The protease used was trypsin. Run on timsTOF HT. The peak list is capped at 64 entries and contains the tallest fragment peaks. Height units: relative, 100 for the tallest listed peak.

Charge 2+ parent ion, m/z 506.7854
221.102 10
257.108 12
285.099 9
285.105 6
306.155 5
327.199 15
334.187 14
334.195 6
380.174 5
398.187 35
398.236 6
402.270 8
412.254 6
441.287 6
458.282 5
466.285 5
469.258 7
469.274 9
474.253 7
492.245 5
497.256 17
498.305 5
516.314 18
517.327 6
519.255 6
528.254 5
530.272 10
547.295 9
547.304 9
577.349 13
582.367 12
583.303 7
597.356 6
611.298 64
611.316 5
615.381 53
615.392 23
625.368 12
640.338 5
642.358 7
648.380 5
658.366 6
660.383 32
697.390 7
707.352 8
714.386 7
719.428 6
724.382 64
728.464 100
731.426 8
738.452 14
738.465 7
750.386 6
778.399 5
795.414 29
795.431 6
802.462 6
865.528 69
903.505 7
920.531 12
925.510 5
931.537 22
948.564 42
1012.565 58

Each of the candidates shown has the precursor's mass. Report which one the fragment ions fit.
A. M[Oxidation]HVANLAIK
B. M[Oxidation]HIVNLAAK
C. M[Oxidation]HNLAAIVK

Final answer: B, M[Oxidation]HIVNLAAK.

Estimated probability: 0.99
Labelled peaks:
  402.270 y4
  516.314 y5
  615.381 y6
  728.464 y7
  865.528 y8
  285.099 b2
  398.187 b3
  497.256 b4
  611.298 b5
  306.155 b5^2+
  724.382 b6
  795.414 b7
  221.102 b2-CH4SO
  334.187 b3-CH4SO
  380.174 b3-H2O
  547.295 b5-CH4SO
  660.383 b6-CH4SO
  707.352 b6-NH3
  778.399 b7-NH3
  802.462 b8-CH4SO
  257.108 a2
  469.258 a4
  583.303 a5
  1012.565 precursor